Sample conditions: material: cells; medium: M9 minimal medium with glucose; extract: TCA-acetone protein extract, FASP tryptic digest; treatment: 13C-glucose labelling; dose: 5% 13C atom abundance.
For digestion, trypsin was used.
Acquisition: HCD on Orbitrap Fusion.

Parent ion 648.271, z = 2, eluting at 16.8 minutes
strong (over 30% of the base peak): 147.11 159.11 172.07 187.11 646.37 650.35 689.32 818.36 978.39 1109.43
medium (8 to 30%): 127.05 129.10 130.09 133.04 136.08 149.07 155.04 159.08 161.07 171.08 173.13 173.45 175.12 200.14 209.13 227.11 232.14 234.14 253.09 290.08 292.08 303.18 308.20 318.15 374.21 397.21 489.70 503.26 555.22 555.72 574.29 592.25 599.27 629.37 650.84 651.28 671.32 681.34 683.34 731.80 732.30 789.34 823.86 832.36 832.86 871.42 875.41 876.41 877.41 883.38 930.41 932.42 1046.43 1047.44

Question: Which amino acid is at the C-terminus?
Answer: Arginine (R).

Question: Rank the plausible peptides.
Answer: SVMC[Carbamidomethyl]EDAEAAGR
Estimated confidence: 0.99
Alternatives: none

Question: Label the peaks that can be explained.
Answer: imm(C(cam)) (133.04), a2 (159.11), y1 (175.12), b2 (187.11), y2 (232.14), y3 (303.18), b3 (318.15), y4 (374.21), y9(2+) (489.70), y5 (503.26), y10(2+) (555.22), y10(2+) iso1 (555.72), y6 (574.29), y7 (689.32), y8 (818.36), y9 (978.39), y10 (1109.43)

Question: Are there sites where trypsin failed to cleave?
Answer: It has none.

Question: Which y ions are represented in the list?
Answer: y1, y2, y3, y4, y5, y6, y7, y8, y9 and y10.

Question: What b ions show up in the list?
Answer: b2 and b3.